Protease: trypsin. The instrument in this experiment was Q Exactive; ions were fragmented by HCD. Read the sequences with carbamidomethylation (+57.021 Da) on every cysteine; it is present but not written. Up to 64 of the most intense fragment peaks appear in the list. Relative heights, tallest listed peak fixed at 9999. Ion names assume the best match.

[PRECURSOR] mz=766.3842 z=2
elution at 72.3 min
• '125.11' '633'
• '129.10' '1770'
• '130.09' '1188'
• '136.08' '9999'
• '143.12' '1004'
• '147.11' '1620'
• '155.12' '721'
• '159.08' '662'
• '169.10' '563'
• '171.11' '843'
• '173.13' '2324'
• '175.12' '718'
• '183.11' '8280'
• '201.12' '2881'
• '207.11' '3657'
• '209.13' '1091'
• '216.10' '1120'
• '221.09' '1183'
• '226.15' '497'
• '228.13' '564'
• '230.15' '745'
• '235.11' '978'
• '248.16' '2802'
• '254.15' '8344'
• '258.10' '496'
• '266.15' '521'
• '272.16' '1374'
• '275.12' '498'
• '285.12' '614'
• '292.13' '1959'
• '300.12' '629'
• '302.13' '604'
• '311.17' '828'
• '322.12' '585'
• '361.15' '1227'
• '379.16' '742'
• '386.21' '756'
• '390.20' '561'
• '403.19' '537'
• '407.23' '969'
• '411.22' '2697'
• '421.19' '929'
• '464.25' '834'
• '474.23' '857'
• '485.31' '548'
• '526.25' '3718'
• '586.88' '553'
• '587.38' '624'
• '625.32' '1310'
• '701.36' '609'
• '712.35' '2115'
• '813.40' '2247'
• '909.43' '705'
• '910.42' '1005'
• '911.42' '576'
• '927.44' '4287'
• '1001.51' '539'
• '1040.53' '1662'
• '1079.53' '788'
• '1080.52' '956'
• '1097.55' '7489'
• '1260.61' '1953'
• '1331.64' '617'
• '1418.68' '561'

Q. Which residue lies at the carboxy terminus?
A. Residue: lysine (K).

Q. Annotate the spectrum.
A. 129.10 [y1-18] | 130.09 [y1-17] | 136.08 [Y immonium] | 143.12 [internal GL-28] | 147.11 [y1] | 159.08 [internal SA] | 171.11 [internal GL] | 173.13 [a2] | 183.11 [b2-18] | 201.12 [b2] | 207.11 [internal AY-28] | 216.10 [internal NT] | 221.09 [internal YG] | 228.13 [internal LN] | 230.15 [y2-18] | 235.11 [internal AY] | 248.16 [y2] | 254.15 [b3-18] | 272.16 [b3] | 292.13 [internal AYG] | 302.13 [internal SVD] | 379.16 [internal SAYG] | 411.22 [y3] | 474.23 [b5-18] | 526.25 [y4] | 625.32 [y5] | 701.36 [b7-18] | 712.35 [y6] | 813.40 [y7] | 909.43 [y8-18] | 927.44 [y8] | 1040.53 [y9] | 1079.53 [y10-18] | 1080.52 [y10-17] | 1097.55 [y10] | 1260.61 [y11] | 1331.64 [y12] | 1418.68 [y13]

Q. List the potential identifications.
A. LSAYGLNTSVDYTK
P(correct): 0.99
Other contenders: none

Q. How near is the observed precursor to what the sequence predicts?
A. The expected m/z is 766.3856, making the error -1.8 ppm.